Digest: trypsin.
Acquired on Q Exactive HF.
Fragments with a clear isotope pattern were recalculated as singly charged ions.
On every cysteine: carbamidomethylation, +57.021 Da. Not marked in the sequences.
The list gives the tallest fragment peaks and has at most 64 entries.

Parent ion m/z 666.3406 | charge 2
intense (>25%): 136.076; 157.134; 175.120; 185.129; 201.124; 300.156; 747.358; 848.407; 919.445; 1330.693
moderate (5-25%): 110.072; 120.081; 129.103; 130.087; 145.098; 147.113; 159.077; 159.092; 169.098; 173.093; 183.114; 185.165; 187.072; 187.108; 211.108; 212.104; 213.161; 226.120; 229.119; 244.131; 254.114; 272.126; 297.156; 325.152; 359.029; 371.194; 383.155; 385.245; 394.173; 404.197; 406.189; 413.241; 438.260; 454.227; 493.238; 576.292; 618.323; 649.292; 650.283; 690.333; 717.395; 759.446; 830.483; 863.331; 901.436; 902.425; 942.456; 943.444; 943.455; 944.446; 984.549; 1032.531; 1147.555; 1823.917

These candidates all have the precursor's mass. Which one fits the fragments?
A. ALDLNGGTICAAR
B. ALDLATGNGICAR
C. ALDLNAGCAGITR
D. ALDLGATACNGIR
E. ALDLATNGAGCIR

B, i.e. ALDLATGNGICAR. b and y ions that find a matching peak: 7 for A, 12 for B, 8 for C, 8 for D and 10 for E.

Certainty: confident, 99%
What each peak is: 175.120 y1 | 406.189 y3 | 576.292 y5 | 690.333 y6 | 747.358 y7 | 848.407 y8 | 919.445 y9 | 1032.531 y10 | 1147.555 y11 | 185.129 b2 | 300.156 b3 | 413.241 b4 | 901.436 y9-H2O | 902.425 y9-NH3 | 157.134 a2 | 385.245 a4 | 145.098 internal AT-CO | 159.077 internal TG | 173.093 internal AT | 201.124 internal LD-CO | 229.119 internal LD